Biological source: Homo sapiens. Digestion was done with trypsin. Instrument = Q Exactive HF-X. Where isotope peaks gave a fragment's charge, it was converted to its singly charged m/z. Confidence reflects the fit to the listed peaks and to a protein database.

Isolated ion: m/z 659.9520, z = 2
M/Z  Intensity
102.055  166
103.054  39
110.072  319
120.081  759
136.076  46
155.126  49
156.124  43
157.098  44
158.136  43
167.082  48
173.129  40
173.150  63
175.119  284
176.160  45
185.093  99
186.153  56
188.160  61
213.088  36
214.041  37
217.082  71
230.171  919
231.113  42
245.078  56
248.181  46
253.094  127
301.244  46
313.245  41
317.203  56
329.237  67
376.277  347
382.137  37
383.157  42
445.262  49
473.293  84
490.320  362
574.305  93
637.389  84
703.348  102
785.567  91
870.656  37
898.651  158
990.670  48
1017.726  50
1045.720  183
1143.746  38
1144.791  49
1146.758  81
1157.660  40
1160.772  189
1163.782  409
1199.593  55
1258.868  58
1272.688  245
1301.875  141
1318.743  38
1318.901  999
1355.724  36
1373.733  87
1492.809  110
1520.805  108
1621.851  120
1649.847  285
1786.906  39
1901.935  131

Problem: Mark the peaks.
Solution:
ion	m/z
y1	175.119
y6	990.670
b1	329.237
b3	785.567
b4	898.651
b5	1045.720
b6	1144.791
a1	301.244
a4	870.656
a5	1017.726
precursor	1318.901
imm F	120.081
intact tag	230.171

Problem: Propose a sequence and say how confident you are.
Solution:
1) [TMT6plex]-VK[TMT6plex]VLFVR (confidence 98%)

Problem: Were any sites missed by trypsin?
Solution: 1 missed: after K2.

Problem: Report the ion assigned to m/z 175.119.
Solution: m/z 175.119 represents y1, namely the last residue (R), charge 1+.

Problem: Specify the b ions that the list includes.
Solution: b1, b3, b4, b5 and b6.